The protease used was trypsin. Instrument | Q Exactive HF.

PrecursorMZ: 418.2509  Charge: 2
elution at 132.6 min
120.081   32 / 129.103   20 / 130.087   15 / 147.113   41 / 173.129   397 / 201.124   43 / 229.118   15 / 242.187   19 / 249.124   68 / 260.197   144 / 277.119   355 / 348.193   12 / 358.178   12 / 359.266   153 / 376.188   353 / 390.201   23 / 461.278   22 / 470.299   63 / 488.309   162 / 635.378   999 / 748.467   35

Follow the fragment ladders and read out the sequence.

Precursor m/z = 418.2509, charge = 2+, neutral mass = 834.487 Da.

Reading from the C-terminal end, the y series starts at water plus a proton (19.018):
y1 147.113: +128.095 = K
y2 260.197: +113.084 = L/I
y3 359.266: +99.069 = V
y4 488.309: +129.043 = E
y5 635.378: +147.069 = F
y6 748.467: +113.089 = L/I
Gap between the last y ion and the whole peptide (MH+): 87.03 = S

Series: b; read from: N-terminus; start: a proton (1.007):
b2 201.124: +200.117 = a gap that may be L/I + S, or T + V (this step gives no order)
b3 348.193: +147.069 = F

Record: peptide SLFEVLK, matched; mass 834.485 Da, calculated. Note that the steps do not separate L from I.

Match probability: 99%
Matched peaks: y1 (147.113) | y2 (260.197) | y3 (359.266) | y4 (488.309) | y5 (635.378) | y6 (748.467) | b2 (201.124) | b3 (348.193) | y1-H2O (129.103) | y1-NH3 (130.087) | y2-H2O (242.187) | y4-H2O (470.299) | a2 (173.129) | internal EV (229.118) | internal FE-CO (249.124) | internal FE (277.119) | internal FEV-H2O (358.178) | internal FEV (376.188) | internal LFE (390.201) | immonium F (120.081)